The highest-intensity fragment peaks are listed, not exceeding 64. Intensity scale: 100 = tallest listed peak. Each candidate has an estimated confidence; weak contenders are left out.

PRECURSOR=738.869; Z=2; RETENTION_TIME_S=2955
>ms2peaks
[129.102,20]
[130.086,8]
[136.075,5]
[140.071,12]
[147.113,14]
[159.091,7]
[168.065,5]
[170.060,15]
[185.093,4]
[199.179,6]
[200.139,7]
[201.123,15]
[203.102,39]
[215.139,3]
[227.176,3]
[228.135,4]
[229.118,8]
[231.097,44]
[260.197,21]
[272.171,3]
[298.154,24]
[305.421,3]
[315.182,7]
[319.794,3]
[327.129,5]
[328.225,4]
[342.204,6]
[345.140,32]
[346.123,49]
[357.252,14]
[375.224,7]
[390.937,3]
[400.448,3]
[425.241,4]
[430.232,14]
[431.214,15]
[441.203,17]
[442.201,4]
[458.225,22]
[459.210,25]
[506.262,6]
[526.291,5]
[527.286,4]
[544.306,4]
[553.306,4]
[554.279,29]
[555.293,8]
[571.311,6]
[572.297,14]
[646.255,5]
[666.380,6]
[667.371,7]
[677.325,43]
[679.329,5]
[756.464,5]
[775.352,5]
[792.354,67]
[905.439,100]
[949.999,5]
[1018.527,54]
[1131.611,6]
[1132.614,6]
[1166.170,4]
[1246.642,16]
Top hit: TEN[Deamidated]LLLDGNMDIK (prob. 0.45); TENLLLDGNMDIK at M+1 (prob. 0.40)
Deamidation and a 13C precursor both add about 1 Da.
Protein's organism: Homo sapiens | Observed mass: 1475.723 Da
Ions assigned (best match):
905.44 → y8
792.35 → y7
1018.53 → y9
346.12 → b3
231.10 → b2
677.33 → y6
203.10 → a2
554.28 → b5-18
459.21 → b4
260.20 → y2
129.10 → y1-18
441.20 → b4-18
1246.64 → y11
431.21 → a4
201.12 → internal N[Deamidated]L-28
147.11 → y1
572.30 → b5
130.09 → y1-17
229.12 → internal N[Deamidated]L
667.37 → b6-18
375.22 → y3
1132.61 → y10 isotope
199.18 → internal LL-28
342.20 → internal N[Deamidated]LL
1131.61 → y10
506.26 → y4
679.33 → y12-18^2
227.18 → internal LL

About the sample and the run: The biological material was derived from Homo sapiens. The proteins were cleaved with trypsin. The spectra were recorded with HCD fragmentation.